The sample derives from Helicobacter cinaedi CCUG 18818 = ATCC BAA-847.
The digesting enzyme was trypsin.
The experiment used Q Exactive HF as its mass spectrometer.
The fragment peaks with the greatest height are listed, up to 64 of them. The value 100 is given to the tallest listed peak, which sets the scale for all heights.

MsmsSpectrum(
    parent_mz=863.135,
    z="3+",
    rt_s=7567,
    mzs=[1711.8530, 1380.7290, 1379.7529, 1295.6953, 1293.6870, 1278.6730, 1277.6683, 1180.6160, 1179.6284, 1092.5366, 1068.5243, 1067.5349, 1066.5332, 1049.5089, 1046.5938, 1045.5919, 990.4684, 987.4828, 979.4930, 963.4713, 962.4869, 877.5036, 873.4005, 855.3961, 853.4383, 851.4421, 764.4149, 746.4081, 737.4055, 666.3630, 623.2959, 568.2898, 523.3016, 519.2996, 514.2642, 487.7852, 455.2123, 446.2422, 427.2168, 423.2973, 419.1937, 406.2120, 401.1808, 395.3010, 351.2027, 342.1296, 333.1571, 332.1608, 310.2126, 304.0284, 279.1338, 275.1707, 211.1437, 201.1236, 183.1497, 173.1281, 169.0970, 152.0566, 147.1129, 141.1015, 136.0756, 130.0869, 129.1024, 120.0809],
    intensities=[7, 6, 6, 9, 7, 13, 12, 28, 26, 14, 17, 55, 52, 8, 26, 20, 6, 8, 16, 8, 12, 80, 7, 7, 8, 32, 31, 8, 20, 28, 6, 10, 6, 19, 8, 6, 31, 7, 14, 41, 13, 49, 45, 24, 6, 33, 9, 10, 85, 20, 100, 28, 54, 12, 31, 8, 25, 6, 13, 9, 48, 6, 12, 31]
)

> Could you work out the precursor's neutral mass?
In daltons, 2586.383, from (m/z − 1.00728) × 3.

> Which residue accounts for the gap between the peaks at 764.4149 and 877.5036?
A residue mass of 113.0841, that of leucine or isoleucine (L/I), matches the observed gap of 113.0887.

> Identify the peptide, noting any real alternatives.
PIVIPEDIPAYSLLSQNAFIMGAK (almost certain)

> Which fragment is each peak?
120.0809 = F immonium, 129.1024 = y1-H2O, 130.0869 = y1-NH3, 136.0756 = Y immonium, 141.1015 = int. PA-CO, 147.1129 = y1, 169.0970 = int. PA, 183.1497 = a2, 201.1236 = y2-NH3, 211.1437 = b2, 275.1707 = y3, 310.2126 = b3, 332.1608 = int. PAY, 333.1571 = int. NAF, 342.1296 = int. PED, 395.3010 = a4, 401.1808 = int. SQNA, 406.2120 = y4, 419.1937 = int. PAYS, 423.2973 = b4, 446.2422 = int. NAFI, 455.2123 = int. IPED, 519.2996 = y5, 666.3630 = y6, 737.4055 = y7, 746.4081 = b7-H2O, 764.4149 = b7, 851.4421 = y8, 877.5036 = b8, 962.4869 = y9-NH3, 979.4930 = y9, 1045.5919 = b10, 1046.5938 = b10 iso1, 1049.5089 = y10-NH3, 1066.5332 = y10, 1067.5349 = y10 iso1, 1179.6284 = y11, 1180.6160 = y22-NH3^2, 1277.6683 = b12-H2O, 1278.6730 = b12-H2O iso1, 1295.6953 = b12, 1379.7529 = y13

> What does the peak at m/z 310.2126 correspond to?
You are looking at b3 at m/z 310.2126, which corresponds to the first 3 residues (PIV), charge 1+.

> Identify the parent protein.
Homoserine O-acetyltransferase (metAA, A0AAI8MLH4), residues 2 to 25.

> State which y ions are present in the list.
y1, y3, y4, y5, y6, y7, y8, y9, y10, y11 and y13.